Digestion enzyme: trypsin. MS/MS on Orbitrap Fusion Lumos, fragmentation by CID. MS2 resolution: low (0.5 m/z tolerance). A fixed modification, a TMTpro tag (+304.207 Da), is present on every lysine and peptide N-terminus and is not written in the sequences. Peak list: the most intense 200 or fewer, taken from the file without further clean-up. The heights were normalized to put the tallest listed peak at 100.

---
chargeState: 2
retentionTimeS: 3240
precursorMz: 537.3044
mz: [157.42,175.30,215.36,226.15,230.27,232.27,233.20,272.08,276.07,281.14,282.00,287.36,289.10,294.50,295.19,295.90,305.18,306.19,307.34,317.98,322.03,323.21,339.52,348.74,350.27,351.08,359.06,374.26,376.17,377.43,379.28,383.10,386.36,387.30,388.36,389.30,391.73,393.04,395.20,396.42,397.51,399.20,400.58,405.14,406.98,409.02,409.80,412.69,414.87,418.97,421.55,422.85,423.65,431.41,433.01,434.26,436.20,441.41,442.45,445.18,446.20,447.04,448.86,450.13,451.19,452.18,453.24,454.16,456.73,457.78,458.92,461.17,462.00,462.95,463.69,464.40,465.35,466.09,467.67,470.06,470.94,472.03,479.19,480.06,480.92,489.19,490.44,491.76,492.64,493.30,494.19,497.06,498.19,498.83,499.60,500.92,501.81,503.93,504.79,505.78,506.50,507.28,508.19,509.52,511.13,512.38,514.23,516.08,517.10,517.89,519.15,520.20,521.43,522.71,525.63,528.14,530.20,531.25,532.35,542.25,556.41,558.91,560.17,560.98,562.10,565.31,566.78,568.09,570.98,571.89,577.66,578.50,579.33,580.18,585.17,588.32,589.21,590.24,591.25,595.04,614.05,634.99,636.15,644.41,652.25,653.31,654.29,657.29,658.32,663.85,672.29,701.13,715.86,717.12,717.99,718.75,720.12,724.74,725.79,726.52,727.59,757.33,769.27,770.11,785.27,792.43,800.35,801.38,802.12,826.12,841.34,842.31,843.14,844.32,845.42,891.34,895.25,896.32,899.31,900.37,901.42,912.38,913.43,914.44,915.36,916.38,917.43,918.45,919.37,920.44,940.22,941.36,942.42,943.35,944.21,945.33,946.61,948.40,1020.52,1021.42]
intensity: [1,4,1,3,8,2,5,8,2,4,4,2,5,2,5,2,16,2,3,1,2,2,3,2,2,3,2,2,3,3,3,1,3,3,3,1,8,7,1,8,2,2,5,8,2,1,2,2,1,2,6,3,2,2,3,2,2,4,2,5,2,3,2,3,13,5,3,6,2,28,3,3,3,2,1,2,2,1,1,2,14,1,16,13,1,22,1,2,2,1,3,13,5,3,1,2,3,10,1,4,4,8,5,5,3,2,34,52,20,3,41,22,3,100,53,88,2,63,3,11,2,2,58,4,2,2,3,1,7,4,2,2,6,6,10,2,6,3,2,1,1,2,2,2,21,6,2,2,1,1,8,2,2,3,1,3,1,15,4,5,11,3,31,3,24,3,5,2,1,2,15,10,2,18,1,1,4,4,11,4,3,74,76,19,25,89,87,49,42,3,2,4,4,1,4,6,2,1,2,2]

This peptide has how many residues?
Residue count: 8.

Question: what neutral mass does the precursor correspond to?
It comes to 1072.594 Da, via (m/z − 1.00728) × 2.

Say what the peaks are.
289.10 is y3 +GGR; 514.23 is y5 +PQ; 585.17 is y6 +A; 672.29 is y7 +S; 489.19 is b2 +PS; 560.17 is b3 +A; 785.27 is b5 +PQ; 899.31 is b7 +GG; 497.06 is y5-NH3; 542.25 is b3-H2O; 461.17 is a2; 528.14 is precursor-H2O(2+); 498.19 is y5-NH3 13C; 560.98 is b3 13C; 900.37 is b7 13C

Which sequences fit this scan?
1. PSAPQGGR (0.98)

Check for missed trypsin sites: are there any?
It has none.

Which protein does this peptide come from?
Ras-related protein Rab-14 (RAB14, P61106), residues 194 to 201.

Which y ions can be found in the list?
y3, y5, y6 and y7.

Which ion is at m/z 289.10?
The peak at m/z 289.10 comes from y3, that is, the last 3 residues (GGR), charge 1+.